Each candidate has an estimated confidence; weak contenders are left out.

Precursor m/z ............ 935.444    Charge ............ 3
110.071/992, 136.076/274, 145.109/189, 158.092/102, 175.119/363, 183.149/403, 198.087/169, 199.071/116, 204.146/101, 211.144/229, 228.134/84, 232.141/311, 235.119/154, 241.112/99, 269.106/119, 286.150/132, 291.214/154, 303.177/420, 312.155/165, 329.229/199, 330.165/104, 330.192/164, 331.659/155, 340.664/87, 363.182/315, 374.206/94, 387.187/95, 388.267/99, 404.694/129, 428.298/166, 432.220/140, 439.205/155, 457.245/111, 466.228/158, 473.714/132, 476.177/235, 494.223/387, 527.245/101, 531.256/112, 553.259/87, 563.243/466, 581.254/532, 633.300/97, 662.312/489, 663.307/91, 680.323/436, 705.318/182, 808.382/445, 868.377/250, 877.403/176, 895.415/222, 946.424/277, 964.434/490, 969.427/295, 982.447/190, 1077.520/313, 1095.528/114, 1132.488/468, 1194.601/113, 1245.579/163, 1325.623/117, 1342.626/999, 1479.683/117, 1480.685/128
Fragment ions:
| m/z | ion |
|---|---|
| 110.07 | imm(H) |
| 136.08 | imm(Y) |
| 145.11 | intact tag |
| 158.09 | y1-NH3+ |
| 175.12 | y1+ |
| 183.15 | int. PI-CO |
| 204.15 | a1+ |
| 211.14 | int. PI |
| 228.13 | int. VQ |
| 232.14 | b1+ |
| 235.12 | int. HP |
| 241.11 | int. MH-CO |
| 269.11 | int. MH |
| 286.15 | y2-NH3+ |
| 303.18 | y2+ |
| 363.18 | b2+ |
| 374.21 | int. PIY |
| 432.22 | y3+ |
| 466.23 | a3+ |
| 494.22 | b3+ |
| 553.26 | a4+ |
| 563.24 | b4-H2O+ |
| 581.25 | b4+ |
| 662.31 | b5-H2O+ |
| 663.31 | y11-NH3++ |
| 680.32 | b5+ |
| 705.32 | y6+ |
| 808.38 | b6+ |
| 868.38 | y7+ |
| 877.40 | b7-H2O+ |
| 895.42 | b7+ |
| 964.43 | b8-H2O+ |
| 969.43 | y8+ |
| 982.45 | b8+ |
| 1077.52 | b9-H2O+ |
| 1095.53 | b9+ |
| 1132.49 | y9+ |
| 1194.60 | b10+ |
| 1245.58 | y10+ |
| 1342.63 | y11+ |
| 1479.68 | y12+ |
| 1480.69 | y12+ 13C |
Putative IDs:
  [iTRAQ4plex]-SMMSVQSSLVMHPIYTYGSEEQR (0.99)
Modified residues: an iTRAQ 4-plex tag on the N-terminus | Formula: C117[13C]3H190N31[15N]O39S3 | Bonds covered: 20 of 22 | Protein: Glutaryl-CoA dehydrogenase, mitochondrial (Gcdh, Q60759) | Organism: Mus musculus | Stretches of unproven order: G18-E20

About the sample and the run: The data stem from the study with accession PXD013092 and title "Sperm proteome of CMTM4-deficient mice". Taxon: Mus musculus. The sample: material: sperm; itraq mix: Cmtm4 knockout and wild type. Digestion enzyme: trypsin. MS instrument: Q Exactive.